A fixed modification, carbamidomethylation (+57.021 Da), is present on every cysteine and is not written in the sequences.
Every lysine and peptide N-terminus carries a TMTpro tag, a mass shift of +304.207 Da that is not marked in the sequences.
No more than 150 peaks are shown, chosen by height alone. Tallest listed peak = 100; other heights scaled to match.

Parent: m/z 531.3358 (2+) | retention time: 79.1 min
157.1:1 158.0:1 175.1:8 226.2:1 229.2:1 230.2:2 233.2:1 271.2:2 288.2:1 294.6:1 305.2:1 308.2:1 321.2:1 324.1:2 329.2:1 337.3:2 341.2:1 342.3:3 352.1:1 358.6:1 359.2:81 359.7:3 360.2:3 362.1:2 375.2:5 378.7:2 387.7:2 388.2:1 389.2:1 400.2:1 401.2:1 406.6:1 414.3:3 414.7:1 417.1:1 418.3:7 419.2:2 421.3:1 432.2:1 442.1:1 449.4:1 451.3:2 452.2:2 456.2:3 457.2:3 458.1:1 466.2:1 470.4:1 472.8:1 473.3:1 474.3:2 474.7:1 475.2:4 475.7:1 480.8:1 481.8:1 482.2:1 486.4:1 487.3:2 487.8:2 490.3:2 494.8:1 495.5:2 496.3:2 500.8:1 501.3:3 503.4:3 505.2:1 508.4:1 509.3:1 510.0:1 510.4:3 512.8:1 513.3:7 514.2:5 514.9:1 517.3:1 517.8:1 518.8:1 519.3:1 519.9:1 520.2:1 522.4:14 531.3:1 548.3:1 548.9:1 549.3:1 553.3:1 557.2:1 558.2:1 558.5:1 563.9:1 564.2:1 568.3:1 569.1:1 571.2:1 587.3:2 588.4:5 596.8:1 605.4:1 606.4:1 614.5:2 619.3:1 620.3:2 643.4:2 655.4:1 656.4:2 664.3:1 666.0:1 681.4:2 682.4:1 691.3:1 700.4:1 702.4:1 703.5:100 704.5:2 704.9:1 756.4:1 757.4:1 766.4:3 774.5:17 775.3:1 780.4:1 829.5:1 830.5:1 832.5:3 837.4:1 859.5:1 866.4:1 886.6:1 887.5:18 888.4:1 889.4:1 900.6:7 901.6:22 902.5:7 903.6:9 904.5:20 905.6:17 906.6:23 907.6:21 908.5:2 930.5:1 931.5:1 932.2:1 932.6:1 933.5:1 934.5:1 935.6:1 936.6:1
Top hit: GLLDALR
Posterior probability: 80%
Not ruled out: GLIDALR (10%); GLIDAIR (10%)
I/L variants: identical fragment masses.
Peak labels under the best match: 175.1: y1, 271.2: y2-17, 359.2: y3, 456.2: y4-18, 474.3: y4, 475.2: b2, 522.4: precursor-18^2+, 587.3: y5, 588.4: b3, 703.5: b4, 704.5: b4 iso1, 774.5: b5, 775.3: b5 iso1, 887.5: b6, 888.4: b6 iso1

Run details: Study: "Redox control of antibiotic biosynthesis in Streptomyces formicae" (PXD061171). The sample under study is from Streptomyces formicae. Proteins were subjected to digestion with trypsin. Note that the data were acquired on Orbitrap Eclipse with CID fragmentation. Low-resolution MS/MS; allow 0.5 m/z on fragment masses.